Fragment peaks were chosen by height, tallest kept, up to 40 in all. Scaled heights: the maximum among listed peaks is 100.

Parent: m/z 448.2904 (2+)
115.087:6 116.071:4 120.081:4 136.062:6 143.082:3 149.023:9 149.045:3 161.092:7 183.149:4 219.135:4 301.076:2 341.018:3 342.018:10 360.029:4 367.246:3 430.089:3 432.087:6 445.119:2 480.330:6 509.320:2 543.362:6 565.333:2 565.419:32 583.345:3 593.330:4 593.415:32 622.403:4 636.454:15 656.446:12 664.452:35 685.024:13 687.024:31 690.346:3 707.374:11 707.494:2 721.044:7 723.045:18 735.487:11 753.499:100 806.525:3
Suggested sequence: AAPLRLIAA
How sure: near certain, 99%
Modified residues: none
Elemental formula: C41H74N12O10
Theoretical neutral mass: 894.5651 Da
Mass error: +1.3 ppm
Backbone bonds with an ion: 7 of 8
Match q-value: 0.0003
Observed mass: 894.566 Da
Residues whose order the peaks leave open: none
Marked peaks: 161.092 -> y2, 543.362 -> y5, 656.446 -> y6, 753.499 -> y7, 143.082 -> b2, 509.320 -> b5, 622.403 -> b6, 735.487 -> b7, 806.525 -> b8, 115.087 -> a2, 707.494 -> a7, 367.246 -> int(PLR), 480.330 -> int(PLRL), 593.415 -> int(PLRLI), 664.452 -> int(PLRLIA)

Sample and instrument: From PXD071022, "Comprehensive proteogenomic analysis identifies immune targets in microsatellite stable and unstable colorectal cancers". This one is from Homo sapiens. Sample details: material: primary tumor tissue (colon); clinical group: colorectal adenocarcinoma; extract: HLA class I peptides (W6/32 immunoprecipitation). No protease was added before measurement. Source instrument: Orbitrap Ascend.